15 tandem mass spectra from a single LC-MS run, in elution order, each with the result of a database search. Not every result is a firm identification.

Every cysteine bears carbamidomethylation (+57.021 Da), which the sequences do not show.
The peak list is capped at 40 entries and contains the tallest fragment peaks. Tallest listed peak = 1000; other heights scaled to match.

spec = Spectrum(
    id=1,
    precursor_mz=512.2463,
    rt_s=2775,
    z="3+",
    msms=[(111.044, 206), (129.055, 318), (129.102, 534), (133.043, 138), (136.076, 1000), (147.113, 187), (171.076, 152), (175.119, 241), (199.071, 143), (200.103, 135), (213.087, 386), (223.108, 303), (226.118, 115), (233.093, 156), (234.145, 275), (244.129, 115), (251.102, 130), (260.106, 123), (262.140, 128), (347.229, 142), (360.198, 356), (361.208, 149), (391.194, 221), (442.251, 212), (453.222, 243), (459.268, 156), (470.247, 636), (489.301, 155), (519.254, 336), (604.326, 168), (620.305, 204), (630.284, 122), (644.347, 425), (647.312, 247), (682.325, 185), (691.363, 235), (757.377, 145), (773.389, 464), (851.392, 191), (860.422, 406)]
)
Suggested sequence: ESPKQDTQMQVDK via the M+1 peak (confidence 90%)
Modified residues: none
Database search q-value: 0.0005
Neutral mass: 1533.717 Da (M+1 peak)
Matched peaks: 147.11 is y1; 262.14 is y2; 361.21 is y3; 620.31 is y5; 129.10 is y1-H2O; 244.13 is y2-H2O; 199.07 is b2-H2O

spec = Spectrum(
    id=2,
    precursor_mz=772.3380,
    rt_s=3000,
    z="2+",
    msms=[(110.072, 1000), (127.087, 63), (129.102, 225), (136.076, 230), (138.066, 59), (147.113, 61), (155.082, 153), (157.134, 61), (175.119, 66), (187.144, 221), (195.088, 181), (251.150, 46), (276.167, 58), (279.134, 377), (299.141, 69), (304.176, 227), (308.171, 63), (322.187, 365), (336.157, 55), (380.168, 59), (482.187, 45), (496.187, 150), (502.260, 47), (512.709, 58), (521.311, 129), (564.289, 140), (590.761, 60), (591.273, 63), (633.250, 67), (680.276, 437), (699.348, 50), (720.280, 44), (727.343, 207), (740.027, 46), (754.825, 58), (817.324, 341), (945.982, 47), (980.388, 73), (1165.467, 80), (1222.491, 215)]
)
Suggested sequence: ALHGGQYPSHCGPY (confidence 99%)
Modified residues: only the fixed ones
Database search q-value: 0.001
Neutral mass: 1542.661 Da
Matched peaks: 279.13 is y2; 336.16 is y3; 496.19 is y4; 633.25 is y5; 720.28 is y6; 817.32 is y7; 980.39 is y8; 1165.47 is y10; 1222.49 is y11; 680.28 is y12^2+; 322.19 is b3; 564.29 is b6; 727.34 is b7; 304.18 is b3-H2O; 157.13 is a2; 127.09 is int(GP-CO); 155.08 is int(GP); 195.09 is int(HG); 251.15 is int(LH); 308.17 is int(LHG); 380.17 is int(HGGQ); 110.07 is immonium H; 136.08 is immonium Y

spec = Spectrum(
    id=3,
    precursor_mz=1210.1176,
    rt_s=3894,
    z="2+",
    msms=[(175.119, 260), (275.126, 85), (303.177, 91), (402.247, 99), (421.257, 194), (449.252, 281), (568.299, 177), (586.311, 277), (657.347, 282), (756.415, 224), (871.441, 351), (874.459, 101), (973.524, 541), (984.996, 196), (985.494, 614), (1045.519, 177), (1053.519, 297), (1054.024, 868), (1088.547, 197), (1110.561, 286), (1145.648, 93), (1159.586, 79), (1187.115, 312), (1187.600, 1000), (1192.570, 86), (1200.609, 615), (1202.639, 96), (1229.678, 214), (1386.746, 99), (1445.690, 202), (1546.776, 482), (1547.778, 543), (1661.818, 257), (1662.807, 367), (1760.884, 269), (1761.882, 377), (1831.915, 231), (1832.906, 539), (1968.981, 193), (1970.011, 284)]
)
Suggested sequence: TPLHHAVDCGKIDVCQALVQR via the M+2 peak (confidence 99%)
Modified residues: only the fixed ones
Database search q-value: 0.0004
Neutral mass: 2418.221 Da (M+2 peak)
Matched peaks: 175.12 is y1; 303.18 is y2; 402.25 is y3; 874.46 is y7; 973.52 is y8; 1088.55 is y9; 1386.75 is y12; 1546.78 is y13; 1661.82 is y14; 1760.88 is y15; 1831.92 is y16; 1968.98 is y17; 985.00 is y17^2+; 1053.52 is y18^2+; 449.25 is b4; 586.31 is b5; 657.35 is b6; 756.42 is b7; 871.44 is b8; 568.30 is b5-H2O; 421.26 is a4; 1200.61 is precursor-NH3^2+; 275.13 is int(HH); 985.49 is y17^2+ 13C; 1054.02 is y18^2+ 13C; 1547.78 is y13 13C; 1761.88 is y15 13C; 1832.91 is y16 13C

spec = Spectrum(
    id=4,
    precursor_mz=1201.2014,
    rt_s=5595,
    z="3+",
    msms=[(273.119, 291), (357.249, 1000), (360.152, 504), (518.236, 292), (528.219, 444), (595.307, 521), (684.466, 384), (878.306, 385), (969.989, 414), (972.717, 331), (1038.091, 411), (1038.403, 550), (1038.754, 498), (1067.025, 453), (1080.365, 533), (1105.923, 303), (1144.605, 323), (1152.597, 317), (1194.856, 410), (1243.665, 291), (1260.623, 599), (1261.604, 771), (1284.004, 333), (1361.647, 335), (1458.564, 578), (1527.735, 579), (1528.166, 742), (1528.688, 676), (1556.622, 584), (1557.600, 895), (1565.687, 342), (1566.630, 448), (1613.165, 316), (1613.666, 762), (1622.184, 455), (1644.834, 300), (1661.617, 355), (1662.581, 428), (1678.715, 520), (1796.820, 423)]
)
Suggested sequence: TGNSWGCDSDGCGLGHGPQEHFVNCADITIIPK via the M+2 peak (confidence 90%)
Modified residues: only the fixed ones
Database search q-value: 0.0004
Neutral mass: 3600.582 Da (M+2 peak)
Matched peaks: 357.25 is y3; 684.47 is y6; 1144.61 is y10; 1243.67 is y11; 969.99 is y17^2+; 1067.03 is y19^2+; 1260.62 is y23^2+; 1361.65 is y25^2+; 273.12 is b3; 360.15 is b4; 878.31 is b8; 1080.37 is b10; 1661.62 is b16; 1458.56 is b27^2+; 1622.18 is b30^2+; 1678.72 is b31^2+; 528.22 is b5-H2O; 1556.62 is b29-H2O^2+; 1613.17 is b30-H2O^2+; 1613.67 is b30-NH3^2+; 1194.86 is precursor-NH3^3+

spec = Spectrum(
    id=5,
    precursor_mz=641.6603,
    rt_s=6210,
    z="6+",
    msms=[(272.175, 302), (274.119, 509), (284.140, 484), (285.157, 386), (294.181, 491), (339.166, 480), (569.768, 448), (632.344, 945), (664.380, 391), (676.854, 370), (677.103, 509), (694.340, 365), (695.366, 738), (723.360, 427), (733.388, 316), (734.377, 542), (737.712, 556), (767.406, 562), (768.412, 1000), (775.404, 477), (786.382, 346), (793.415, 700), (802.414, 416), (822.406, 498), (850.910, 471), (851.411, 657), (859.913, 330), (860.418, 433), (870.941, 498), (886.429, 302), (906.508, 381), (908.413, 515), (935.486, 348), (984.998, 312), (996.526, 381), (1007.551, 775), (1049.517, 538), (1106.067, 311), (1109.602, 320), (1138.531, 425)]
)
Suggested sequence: MVIGHNNTGVDPPWLLEEVHVDIPSRNEHYVFK via the M+3 peak (confidence 90%)
Modified residues: none
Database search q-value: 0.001
Neutral mass: 3843.918 Da (M+3 peak)
Matched peaks: 294.18 is y2; 822.41 is y6; 695.37 is y11^2+; 802.41 is y13^2+; 870.94 is y14^2+; 985.00 is y16^2+; 1049.52 is y17^2+; 1106.07 is y18^2+; 737.71 is y18^3+; 775.40 is y19^3+; 1138.53 is b11; 569.77 is b11^2+; 793.42 is y13-H2O^2+

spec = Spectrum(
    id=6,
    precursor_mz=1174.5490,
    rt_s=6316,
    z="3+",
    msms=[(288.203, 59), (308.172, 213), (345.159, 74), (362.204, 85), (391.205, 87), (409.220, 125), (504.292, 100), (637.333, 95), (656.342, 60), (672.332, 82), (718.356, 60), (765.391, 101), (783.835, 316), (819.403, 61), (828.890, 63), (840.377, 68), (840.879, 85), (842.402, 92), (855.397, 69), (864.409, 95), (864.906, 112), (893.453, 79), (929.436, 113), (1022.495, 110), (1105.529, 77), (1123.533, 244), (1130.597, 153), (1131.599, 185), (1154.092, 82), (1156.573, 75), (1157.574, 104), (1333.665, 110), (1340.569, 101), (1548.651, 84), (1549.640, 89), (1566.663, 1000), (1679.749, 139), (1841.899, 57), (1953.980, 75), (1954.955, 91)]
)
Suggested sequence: GHLTIDQGAETPIYCALLPEGCGHSGEFFSQK via the M+2 peak (confidence 99%)
Modified residues: only the fixed ones
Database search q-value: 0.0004
Neutral mass: 3520.625 Da (M+2 peak)
Matched peaks: 362.20 is y3; 656.34 is y5; 842.40 is y7; 929.44 is y8; 1340.57 is y12; 1566.66 is y14; 783.84 is y14^2+; 1679.75 is y15; 840.38 is y15^2+; 308.17 is b3; 409.22 is b4; 637.33 is b6; 765.39 is b7; 893.45 is b9; 1022.50 is b10; 1123.53 is b11; 1333.67 is b13; 828.89 is b15^2+; 864.41 is b16^2+; 1953.98 is b18; 1548.65 is y14-H2O; 1549.64 is y14-NH3; 391.21 is b4-H2O; 504.29 is b5-H2O; 1105.53 is b11-H2O; 855.40 is b16-H2O^2+; 345.16 is int(CAL); 718.36 is int(PIYCAL); 840.88 is y15^2+ 13C; 864.91 is b16^2+ 13C

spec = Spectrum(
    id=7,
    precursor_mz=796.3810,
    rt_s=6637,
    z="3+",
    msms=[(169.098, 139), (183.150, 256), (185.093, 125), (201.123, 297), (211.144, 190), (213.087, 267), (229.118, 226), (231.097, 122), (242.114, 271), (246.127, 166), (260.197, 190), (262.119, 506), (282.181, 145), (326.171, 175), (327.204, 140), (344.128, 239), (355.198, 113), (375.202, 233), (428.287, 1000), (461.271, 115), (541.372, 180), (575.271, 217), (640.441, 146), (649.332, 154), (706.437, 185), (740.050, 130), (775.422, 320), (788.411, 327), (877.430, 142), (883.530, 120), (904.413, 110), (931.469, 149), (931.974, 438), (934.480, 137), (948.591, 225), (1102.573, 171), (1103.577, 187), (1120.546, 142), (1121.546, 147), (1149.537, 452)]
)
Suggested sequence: ETMYSFDKEGWENEVIPALK via the M+1 peak (confidence 90%)
Modified residues: none
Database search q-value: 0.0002
Neutral mass: 2386.121 Da (M+1 peak)
Matched peaks: 260.20 is y2; 428.29 is y4; 541.37 is y5; 640.44 is y6; 883.53 is y8; 931.47 is y16^2+; 231.10 is b2; 1120.55 is y19-NH3^2+; 213.09 is b2-H2O; 344.13 is b3-H2O; 282.18 is int(IPA); 931.97 is y16^2+ 13C

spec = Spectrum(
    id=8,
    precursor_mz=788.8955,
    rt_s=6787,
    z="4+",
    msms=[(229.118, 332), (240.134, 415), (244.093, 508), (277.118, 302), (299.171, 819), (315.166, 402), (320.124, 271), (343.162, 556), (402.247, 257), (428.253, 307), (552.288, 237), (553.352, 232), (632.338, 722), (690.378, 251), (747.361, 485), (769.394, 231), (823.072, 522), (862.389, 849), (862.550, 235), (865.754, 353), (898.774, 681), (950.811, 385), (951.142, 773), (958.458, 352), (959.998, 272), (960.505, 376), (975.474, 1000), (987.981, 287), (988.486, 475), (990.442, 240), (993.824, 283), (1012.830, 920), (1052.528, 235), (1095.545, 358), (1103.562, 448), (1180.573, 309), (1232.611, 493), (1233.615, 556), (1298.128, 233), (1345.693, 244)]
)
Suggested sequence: IGEGVVEFESKDDLNTAIEKLDDTELGGR via the M+3 peak (confidence 99%)
Modified residues: none
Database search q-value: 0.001
Neutral mass: 3151.553 Da (M+3 peak)
Matched peaks: 402.25 is y4; 632.34 is y6; 747.36 is y7; 862.39 is y8; 975.47 is y9; 1103.56 is y10; 552.29 is y10^2+; 1232.61 is y11; 1345.69 is y12; 987.98 is y18^2+; 1095.55 is y20^2+; 1233.62 is y22^2+; 1298.13 is y23^2+; 865.75 is y23^3+; 898.77 is y24^3+; 950.81 is y26^3+; 993.82 is y27^3+; 1012.83 is y28^3+; 958.46 is y9-NH3; 229.12 is int(VE); 244.09 is int(GEG); 277.12 is int(EF); 343.16 is int(DLN); 951.14 is y26^3+ 13C; 988.49 is y18^2+ 13C

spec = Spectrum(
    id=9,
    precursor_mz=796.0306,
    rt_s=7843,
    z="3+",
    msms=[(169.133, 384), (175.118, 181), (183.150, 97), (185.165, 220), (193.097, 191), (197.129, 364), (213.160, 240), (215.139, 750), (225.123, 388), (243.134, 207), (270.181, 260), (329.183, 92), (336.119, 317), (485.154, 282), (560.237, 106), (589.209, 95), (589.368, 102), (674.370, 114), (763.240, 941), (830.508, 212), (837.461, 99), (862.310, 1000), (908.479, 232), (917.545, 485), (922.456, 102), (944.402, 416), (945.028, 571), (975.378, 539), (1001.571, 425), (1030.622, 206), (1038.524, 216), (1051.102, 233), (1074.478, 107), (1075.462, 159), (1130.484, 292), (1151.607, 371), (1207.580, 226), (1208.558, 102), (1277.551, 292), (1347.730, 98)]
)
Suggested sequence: ELGYDVFGVQFWGECWAGHK via the M+1 peak (confidence 60%)
Neutral mass: 2385.070 Da (M+1 peak)
Matched peaks: 944.40 is y8; 1130.48 is y9; 1277.55 is y10; 243.13 is b2; 225.12 is b2-H2O; 560.24 is b5-H2O; 215.14 is a2; 336.12 is int(GYD)

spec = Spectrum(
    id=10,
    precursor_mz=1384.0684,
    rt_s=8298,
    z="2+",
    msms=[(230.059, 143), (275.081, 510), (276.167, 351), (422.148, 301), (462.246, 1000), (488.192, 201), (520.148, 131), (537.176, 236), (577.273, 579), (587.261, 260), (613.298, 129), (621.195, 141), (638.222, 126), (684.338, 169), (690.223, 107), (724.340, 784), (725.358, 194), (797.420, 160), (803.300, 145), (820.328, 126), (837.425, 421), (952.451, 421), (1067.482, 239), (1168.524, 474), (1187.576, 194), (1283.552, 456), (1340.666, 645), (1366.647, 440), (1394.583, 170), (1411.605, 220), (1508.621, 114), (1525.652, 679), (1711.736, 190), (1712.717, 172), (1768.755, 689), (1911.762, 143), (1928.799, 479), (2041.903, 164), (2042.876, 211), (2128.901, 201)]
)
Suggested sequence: CNFDTSLCGWNQDTDDIFDWTR via the M+1 peak (confidence 99%)
Modified residues: only the fixed ones
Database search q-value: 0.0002
Neutral mass: 2766.122 Da (M+1 peak)
Matched peaks: 276.17 is y2; 462.25 is y3; 577.27 is y4; 724.34 is y5; 837.43 is y6; 952.45 is y7; 1067.48 is y8; 1168.52 is y9; 1283.55 is y10; 1411.61 is y11; 1525.65 is y12; 1711.74 is y13; 1768.76 is y14; 1928.80 is y15; 2128.90 is y17; 275.08 is b2; 422.15 is b3; 537.18 is b4; 638.22 is b5; 1394.58 is y11-NH3; 1508.62 is y12-NH3; 1911.76 is y15-NH3; 520.15 is b4-NH3; 621.20 is b5-NH3; 820.33 is b7-H2O

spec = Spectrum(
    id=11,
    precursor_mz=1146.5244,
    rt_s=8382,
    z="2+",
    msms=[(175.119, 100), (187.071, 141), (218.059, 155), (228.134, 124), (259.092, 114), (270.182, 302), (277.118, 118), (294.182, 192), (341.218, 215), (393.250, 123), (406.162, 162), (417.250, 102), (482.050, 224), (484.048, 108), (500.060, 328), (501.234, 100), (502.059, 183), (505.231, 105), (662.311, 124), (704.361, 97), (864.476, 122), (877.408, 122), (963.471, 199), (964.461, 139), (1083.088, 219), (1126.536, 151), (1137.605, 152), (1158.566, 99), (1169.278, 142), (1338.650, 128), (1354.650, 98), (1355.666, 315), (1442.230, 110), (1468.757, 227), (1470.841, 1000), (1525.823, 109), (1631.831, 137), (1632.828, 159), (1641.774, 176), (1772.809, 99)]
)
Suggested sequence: EEFLMSAEDLYSTLTEEQR via the M+1 peak (confidence 99%)
Modified residues: none
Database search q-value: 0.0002
Neutral mass: 2291.034 Da (M+1 peak)
Matched peaks: 175.12 is y1; 662.31 is y5; 963.47 is y8; 1126.54 is y9; 1354.65 is y11; 1641.77 is y14; 1772.81 is y15; 259.09 is b2; 406.16 is b3; 501.23 is b4-H2O

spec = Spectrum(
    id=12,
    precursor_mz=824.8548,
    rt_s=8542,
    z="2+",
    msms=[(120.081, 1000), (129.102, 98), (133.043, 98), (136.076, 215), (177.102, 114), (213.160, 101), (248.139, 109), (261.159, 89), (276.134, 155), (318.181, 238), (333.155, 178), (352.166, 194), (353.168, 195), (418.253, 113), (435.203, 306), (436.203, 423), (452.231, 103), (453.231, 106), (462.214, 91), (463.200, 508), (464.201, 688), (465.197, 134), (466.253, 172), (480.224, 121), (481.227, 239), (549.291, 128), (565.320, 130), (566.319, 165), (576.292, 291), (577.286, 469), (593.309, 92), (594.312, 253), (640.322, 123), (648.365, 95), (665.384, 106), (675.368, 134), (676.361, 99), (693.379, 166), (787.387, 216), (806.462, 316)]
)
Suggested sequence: (carb)-VCEEDSVFGFFNR (confidence 40%)
Neutral mass: 1647.695 Da
Matched peaks: 640.32 is y5; 787.39 is y6; 120.08 is immonium F; 133.04 is immonium C(cam)

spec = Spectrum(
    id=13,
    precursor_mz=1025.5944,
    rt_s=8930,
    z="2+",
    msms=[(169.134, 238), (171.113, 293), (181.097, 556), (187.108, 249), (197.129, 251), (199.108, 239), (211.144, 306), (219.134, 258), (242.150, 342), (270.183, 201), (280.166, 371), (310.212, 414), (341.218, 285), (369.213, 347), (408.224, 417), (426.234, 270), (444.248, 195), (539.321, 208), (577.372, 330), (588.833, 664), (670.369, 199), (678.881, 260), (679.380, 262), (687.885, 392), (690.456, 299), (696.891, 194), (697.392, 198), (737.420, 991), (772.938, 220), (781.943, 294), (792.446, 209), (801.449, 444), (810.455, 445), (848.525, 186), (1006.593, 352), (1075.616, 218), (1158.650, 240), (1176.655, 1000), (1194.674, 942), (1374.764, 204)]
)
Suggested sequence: IPVPGILGTSASTPTVAGIVSL (confidence 85%)
Modified residues: none
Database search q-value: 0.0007
Neutral mass: 2049.174 Da
Matched peaks: 219.13 is y2; 211.14 is b2; 310.21 is b3; 577.37 is b6; 690.46 is b7; 848.53 is b9; 1006.59 is b11; 1194.67 is b13; 1075.62 is b12-H2O; 1176.66 is b13-H2O; 1374.76 is b15-H2O; 242.15 is int(AGI); 270.18 is int(GIV); 341.22 is int(GILG); 369.21 is int(PTVA); 426.23 is int(PTVAG); 539.32 is int(PGILGT)

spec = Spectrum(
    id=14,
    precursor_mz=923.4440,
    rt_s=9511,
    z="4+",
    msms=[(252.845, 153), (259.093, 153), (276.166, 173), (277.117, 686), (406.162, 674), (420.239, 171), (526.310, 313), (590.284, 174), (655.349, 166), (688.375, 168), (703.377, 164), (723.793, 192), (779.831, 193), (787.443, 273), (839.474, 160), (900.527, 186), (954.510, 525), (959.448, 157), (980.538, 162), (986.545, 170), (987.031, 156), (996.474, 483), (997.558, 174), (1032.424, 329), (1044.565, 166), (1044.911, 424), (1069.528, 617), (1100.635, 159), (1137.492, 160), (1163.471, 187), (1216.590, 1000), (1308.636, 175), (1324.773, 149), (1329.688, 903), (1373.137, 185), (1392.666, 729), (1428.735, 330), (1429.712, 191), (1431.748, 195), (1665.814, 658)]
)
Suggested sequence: AIFEEILEEYN(deam)MDHAPMNLVLFDDALEHLTR via the M+1 peak (confidence 50%); or AIFEEILEEYNMDHAPMN(deam)LVLFDDALEHLTR via the M+1 peak (confidence 35%)
Neutral mass: 3689.747 Da (M+1 peak)
Matched peaks (top candidate): 276.17 is y2; 526.31 is y4; 655.35 is y5; 839.47 is y7; 420.24 is y7^2+; 954.51 is y8; 1069.53 is y9; 1216.59 is y10; 1329.69 is y11; 1428.74 is y12; 1308.64 is y22^2+; 1373.14 is y23^2+; 996.47 is y25^3+; 590.28 is b5; 703.38 is b6; 259.09 is int(EE); 277.12 is int(FE); 406.16 is int(FEE)

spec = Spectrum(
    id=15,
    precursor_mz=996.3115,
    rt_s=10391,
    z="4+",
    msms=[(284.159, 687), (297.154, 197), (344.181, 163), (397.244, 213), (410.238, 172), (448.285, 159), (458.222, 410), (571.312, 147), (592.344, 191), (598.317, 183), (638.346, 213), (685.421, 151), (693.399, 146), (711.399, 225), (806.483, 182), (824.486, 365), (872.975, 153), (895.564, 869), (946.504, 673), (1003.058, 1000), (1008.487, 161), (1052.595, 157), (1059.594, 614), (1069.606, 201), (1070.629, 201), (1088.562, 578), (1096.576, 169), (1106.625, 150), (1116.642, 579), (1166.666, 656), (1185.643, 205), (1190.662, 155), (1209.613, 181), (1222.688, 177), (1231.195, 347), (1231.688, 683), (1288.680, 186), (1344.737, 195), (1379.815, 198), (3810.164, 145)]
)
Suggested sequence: ITSLPQAIVELQNLETLILFNNHIEELPIALGSLPK via the M+1 peak (confidence 75%); or ITSLPQAIVELQN(deam)LETLILFNNHIEELPIALGSLPK (confidence 10%); or ITSLPQAIVELQ(deam)NLETLILFNNHIEELPIALGSLPK (confidence 5%)
Deamidation and a 13C precursor both add about 1 Da.
Neutral mass: 3981.217 Da (M+1 peak)
Matched peaks (top candidate): 685.42 is y7; 895.56 is y9; 448.29 is y9^2+; 1379.82 is y13; 872.98 is y16^2+; 946.50 is y17^2+; 1003.06 is y18^2+; 1059.59 is y19^2+; 1166.67 is y21^2+; 1231.20 is y22^2+; 1344.74 is y24^2+; 711.40 is b7; 824.49 is b8; 1052.60 is b10; 1222.69 is y22-NH3^2+; 284.16 is b3-H2O; 397.24 is b4-H2O; 693.40 is b7-H2O; 806.48 is b8-H2O; 297.15 is int(PQA); 344.18 is int(LET); 410.24 is int(LPQA); 458.22 is int(NLET); 638.35 is int(PQAIVE); 1231.69 is y22^2+ 13C

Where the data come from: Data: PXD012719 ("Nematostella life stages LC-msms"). The analysed material came from Nematostella vectensis. Digestion of the proteins employed trypsin. Note that the data were acquired on Q Exactive with HCD fragmentation.